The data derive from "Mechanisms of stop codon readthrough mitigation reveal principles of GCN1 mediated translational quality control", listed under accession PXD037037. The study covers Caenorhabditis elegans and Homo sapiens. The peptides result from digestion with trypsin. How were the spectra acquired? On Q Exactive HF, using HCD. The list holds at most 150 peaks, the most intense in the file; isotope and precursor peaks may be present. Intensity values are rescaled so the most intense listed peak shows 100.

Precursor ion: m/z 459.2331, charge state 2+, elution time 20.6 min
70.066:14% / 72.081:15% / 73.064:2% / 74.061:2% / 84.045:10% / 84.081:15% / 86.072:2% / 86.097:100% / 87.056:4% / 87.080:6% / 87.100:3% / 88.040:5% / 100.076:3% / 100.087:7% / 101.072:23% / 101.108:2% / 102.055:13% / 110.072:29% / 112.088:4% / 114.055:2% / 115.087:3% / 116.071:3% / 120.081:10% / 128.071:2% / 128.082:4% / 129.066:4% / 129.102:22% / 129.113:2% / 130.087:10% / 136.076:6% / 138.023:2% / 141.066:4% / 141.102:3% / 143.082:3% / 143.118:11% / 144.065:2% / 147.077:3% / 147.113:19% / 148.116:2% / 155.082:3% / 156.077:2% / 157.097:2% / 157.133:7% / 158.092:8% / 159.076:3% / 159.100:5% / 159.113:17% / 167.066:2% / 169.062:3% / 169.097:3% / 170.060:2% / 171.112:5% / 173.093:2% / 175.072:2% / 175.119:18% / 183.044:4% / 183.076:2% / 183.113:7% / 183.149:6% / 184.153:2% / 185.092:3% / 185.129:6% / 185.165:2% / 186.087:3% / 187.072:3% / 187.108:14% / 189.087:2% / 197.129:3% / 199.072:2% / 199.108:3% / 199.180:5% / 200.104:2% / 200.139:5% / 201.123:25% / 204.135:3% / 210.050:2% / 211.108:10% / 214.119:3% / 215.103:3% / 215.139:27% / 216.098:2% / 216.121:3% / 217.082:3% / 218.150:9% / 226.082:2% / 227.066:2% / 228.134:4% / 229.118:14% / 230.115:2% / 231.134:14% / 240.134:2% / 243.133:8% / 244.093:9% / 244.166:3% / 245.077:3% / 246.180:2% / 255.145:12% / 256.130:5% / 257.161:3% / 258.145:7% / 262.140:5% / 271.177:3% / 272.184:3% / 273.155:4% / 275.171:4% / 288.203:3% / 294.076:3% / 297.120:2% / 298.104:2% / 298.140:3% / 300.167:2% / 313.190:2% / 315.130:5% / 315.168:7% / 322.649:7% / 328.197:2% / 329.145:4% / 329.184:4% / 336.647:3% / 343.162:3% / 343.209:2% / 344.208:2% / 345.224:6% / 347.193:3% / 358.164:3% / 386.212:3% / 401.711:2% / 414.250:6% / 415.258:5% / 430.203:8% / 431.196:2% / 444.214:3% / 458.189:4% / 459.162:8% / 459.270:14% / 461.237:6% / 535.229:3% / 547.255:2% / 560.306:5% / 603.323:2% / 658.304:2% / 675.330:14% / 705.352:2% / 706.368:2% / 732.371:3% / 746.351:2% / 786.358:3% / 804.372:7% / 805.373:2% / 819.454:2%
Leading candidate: LEDVNEAK
How sure: high
PTMs: none; Monoisotopic mass: 916.4502 Da; Intensity explained: 40%; Bond coverage: 7 of 7; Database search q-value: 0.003; Stretches of unproven order: none
Interpreted peaks:
72.081	imm. V
84.045	imm. E-H2O
84.081	imm. K-NH3
86.097	imm. L/I
87.056	imm. N
87.100	imm. L/I iso1
88.040	imm. D
101.108	imm. K
102.055	imm. E
129.102	y1-H2O
130.087	y1-NH3
147.113	y1
148.116	y1 iso1
200.139	y2-H2O
201.123	y2-NH3
215.139	a2
218.150	y2
243.133	b2
297.120	internal NEA-H2O
315.130	internal NEA
329.145	internal DVN
329.184	y3-H2O
343.162	internal VNE
347.193	y3
358.164	b3
444.214	y4-NH3
458.189	internal EDVN
461.237	y4
560.306	y5
658.304	y6-NH3
675.330	y6
786.358	y7-H2O
804.372	y7
805.373	y7 iso1